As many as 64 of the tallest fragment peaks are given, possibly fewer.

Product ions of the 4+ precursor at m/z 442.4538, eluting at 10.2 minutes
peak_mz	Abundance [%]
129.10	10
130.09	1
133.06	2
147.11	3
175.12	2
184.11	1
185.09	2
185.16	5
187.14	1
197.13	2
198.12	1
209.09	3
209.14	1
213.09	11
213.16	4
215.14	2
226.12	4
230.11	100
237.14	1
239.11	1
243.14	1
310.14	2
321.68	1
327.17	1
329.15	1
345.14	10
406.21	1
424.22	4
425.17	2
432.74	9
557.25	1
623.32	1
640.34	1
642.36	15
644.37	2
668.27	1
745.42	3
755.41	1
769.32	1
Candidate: ESKPPDSSKDEC[Propionamide]M[Oxidation]VK
ID confidence: possible
Runners-up: -
Precursor neutral mass: 1765.786 Da
Fragment annotation:
  129.10 y1-H2O
  130.09 y1-NH3
  147.11 y1
  327.17 b3-H2O
  424.22 b4-H2O
  557.25 y9(2+)

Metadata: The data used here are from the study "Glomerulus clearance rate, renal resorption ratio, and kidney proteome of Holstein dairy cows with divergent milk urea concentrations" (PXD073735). The origin of the sample is Bos taurus. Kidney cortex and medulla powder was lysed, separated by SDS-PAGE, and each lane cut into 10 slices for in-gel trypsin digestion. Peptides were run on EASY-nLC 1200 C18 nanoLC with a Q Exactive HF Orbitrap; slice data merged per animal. Sample details: strain: German Holstein; material: kidney cortex and medulla; medium: total mixed ration, 15% crude protein. Digestion protease: trypsin. Mass spectrometer: Q Exactive HF.